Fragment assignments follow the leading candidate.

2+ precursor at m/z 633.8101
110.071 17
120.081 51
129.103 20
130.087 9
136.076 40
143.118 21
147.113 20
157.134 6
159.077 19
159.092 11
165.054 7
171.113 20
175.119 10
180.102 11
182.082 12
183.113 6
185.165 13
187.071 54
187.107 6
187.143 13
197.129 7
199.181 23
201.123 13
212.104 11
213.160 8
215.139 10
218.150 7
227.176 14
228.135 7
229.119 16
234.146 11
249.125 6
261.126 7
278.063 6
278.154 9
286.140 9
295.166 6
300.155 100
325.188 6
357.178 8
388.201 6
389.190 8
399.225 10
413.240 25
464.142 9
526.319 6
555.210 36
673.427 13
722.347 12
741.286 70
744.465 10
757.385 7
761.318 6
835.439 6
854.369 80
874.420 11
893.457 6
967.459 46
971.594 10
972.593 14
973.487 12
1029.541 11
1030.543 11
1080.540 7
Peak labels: 147.113 (y1 +K) | 278.154 (y2 +M) | 555.210 (y4 +C[Methylthio]Q) | 741.286 (y5 +W) | 854.369 (y6 +L) | 967.459 (y7 +L) | 1080.540 (y8 +L) | 187.071 (b2 +DA) | 300.155 (b3 +L) | 413.240 (b4 +L) | 526.319 (b5 +L) | 129.103 (y1-H2O) | 130.087 (y1-NH3) | 261.126 (y2-NH3) | 388.201 (y3-H2O) | 389.190 (y3-NH3) | 159.077 (a2) | 199.181 (LL-CO internal) | 227.176 (LL internal) | 278.063 (C[Methylthio]Q internal) | 464.142 (WC[Methylthio]Q internal) | 159.092 (imm W)
Best candidate: DALLLWC[Methylthio]QMK
Estimated confidence: very strong
Alternatives: none found
PTMs: methylthio (MMTS) blocking on C7
Chemical formula: C56H91N13O14S3
Theoretical neutral mass: 1265.5971 Da
Precursor mass error: +6.8 ppm
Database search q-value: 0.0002
Neutral mass: 1265.606 Da

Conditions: Sample origin: Rattus norvegicus. Recorded for this sample: strain: BXH6 recombinant inbred; material: liver; genotype: wild type. Cleavage enzyme: trypsin. Fragmentation by HCD; spectra measured on Orbitrap Exploris 480.